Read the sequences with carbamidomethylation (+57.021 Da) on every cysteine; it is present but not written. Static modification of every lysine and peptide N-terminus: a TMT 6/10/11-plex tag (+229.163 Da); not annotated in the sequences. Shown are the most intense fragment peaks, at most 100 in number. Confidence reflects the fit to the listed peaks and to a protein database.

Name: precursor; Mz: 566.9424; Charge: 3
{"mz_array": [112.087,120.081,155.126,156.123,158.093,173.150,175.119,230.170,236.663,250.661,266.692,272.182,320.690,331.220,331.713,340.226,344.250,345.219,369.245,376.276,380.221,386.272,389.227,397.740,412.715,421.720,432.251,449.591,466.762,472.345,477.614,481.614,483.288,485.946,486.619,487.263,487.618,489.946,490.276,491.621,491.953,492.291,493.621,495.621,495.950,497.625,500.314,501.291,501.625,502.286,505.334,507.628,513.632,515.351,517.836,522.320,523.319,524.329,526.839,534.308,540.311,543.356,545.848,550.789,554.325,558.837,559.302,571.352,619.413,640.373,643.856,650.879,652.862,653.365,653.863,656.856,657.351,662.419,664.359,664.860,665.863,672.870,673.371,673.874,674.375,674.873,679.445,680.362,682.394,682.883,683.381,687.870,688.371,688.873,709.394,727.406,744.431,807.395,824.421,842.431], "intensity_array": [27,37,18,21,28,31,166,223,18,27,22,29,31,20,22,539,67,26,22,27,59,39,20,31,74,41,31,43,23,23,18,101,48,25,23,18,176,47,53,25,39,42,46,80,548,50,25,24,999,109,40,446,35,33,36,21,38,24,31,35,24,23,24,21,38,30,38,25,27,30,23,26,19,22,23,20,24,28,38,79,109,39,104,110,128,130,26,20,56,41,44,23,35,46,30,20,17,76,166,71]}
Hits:
1. RNAS(+79.97)S(+79.97)DFKR | near certain
Modifications: phosphorylation on S4 and phosphorylation on S5; Mass error: -0.2 ppm; Intensity explained: 22%; Backbone bonds with an ion: 7 of 8; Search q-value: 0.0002; Source protein: Serine/arginine-rich splicing factor 4 (PF3D7_1022400, Q8IJI0); Protein's organism: Plasmodium falciparum; Precursor neutral mass: 1697.805 Da; Order taken from the database: none
Explained peaks:
imm(R-NH3): 112.087
imm(F): 120.081
y1-NH3: 158.093
y1: 175.119
intact tag: 230.170
b2++: 250.661
y2++: 266.692
b4-H3PO4++: 320.690
y3-NH3++: 331.713
y3++: 340.226
b1: 386.272
y4-NH3++: 389.227
y4++: 397.740
y5-H3PO4++: 432.251
b2-NH3: 483.288
b2: 500.314
y2-NH3: 515.351
a3: 543.356
b3-NH3: 554.325
b3: 571.352
b4-H3PO4: 640.373
y3-NH3: 662.419
y3: 679.445

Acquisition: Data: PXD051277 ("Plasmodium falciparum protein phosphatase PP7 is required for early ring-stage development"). Origin (species): Plasmodium falciparum 3D7. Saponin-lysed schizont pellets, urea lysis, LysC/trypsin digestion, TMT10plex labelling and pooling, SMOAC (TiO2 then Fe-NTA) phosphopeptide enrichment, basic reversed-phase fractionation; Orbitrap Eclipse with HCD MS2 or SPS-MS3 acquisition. Sample conditions: strain: 3D7 DiCre PP7-HA:loxP; material: schizonts (saponin-lysed parasite pellet); medium: RPMI 1640 with Albumax II in human erythrocytes; extract: SMOAC phosphopeptide enrichment, basic reversed-phase fractionation; tmt channels: vehicle (DMSO) vs rapamycin-induced PP7 disruption, 5 each; fraction: fraction 4. The protein sample was treated with trypsin for digestion. MS instrument: Orbitrap Eclipse | fragmentation: HCD.